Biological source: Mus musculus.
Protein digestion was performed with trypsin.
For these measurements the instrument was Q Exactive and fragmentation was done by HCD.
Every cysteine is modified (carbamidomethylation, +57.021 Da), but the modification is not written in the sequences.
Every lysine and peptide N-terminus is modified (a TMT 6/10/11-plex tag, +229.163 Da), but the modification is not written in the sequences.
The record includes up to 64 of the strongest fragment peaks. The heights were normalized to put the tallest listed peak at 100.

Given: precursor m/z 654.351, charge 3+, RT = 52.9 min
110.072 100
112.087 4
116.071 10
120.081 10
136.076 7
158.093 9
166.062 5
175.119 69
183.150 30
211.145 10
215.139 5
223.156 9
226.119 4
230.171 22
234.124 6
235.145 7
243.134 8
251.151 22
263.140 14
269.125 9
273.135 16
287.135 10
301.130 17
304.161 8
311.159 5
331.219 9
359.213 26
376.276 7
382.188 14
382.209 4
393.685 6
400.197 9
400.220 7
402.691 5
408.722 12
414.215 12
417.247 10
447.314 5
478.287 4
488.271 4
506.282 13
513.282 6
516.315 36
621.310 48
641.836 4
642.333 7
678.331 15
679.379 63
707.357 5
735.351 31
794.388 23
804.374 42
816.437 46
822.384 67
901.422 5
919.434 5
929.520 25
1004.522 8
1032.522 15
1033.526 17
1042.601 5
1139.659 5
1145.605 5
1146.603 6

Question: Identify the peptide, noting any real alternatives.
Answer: EFDGGSPILHYVLER 99%

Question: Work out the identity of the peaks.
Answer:
immonium H 110.072
immonium R-NH3 112.087
immonium F 120.081
immonium Y 136.076
y1-NH3 158.093
y1 175.119
int(PI-CO) 183.150
int(PI) 211.145
int(LE-CO) 215.139
int(LH-CO) 223.156
intact tag 230.171
int(YV-CO) 235.145
int(LE) 243.134
int(LH) 251.151
int(YV) 263.140
int(HY-CO) 273.135
y2-NH3 287.135
int(HY) 301.130
y2 304.161
a1 331.219
b1 359.213
int(HYV) 400.197
y3-NH3 400.220
y6++ 408.722
int(LHY) 414.215
y3 417.247
a2 478.287
b2-H2O 488.271
b2 506.282
int(LHYV) 513.282
y4 516.315
b3 621.310
b10++ 641.836
b4 678.331
y5 679.379
a5 707.357
b5 735.351
a6 794.388
b6-H2O 804.374
y6 816.437
b6 822.384
b7-H2O 901.422
b7 919.434
y7 929.520
a8 1004.522
b8 1032.522
b8 iso1 1033.526
y8 1042.601
y9 1139.659
b9 1145.605
b9 iso1 1146.603

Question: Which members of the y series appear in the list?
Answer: y1, y2, y3, y4, y5, y6, y7, y8 and y9.

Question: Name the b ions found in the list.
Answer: b1, b2, b3, b4, b5, b6, b7, b8, b9 and b10.